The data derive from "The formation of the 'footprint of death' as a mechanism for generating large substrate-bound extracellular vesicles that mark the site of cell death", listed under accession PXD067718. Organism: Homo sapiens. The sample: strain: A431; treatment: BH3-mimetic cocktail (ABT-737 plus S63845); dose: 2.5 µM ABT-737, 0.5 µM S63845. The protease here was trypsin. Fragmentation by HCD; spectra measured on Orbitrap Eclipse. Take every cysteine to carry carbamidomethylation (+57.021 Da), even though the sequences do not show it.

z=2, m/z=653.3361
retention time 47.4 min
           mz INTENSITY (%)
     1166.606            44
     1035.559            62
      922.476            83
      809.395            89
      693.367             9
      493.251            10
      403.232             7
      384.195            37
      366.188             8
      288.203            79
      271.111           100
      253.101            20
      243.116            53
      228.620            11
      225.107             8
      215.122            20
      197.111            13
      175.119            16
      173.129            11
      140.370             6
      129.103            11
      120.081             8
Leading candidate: [+42.0106]-PMILGYWDIR - secure, 99%
Modified residues: acetylation on the N-terminus
Error: -0.8 ppm
Share of listed intensity explained: 85%
Bonds covered: 7 of 9
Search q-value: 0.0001
Taxon: Homo sapiens
Observed mass: 1304.658 Da
Order not shown by the fragments: G5-W7
Interpreted peaks: b2 = 271.11, y6 = 809.40, y7 = 922.48, y2 = 288.20, y8 = 1035.56, a2 = 243.12, y9 = 1166.61, b3 = 384.20, b2-H2O = 253.10, y1 = 175.12, b3-H2O = 366.19, y3 = 403.23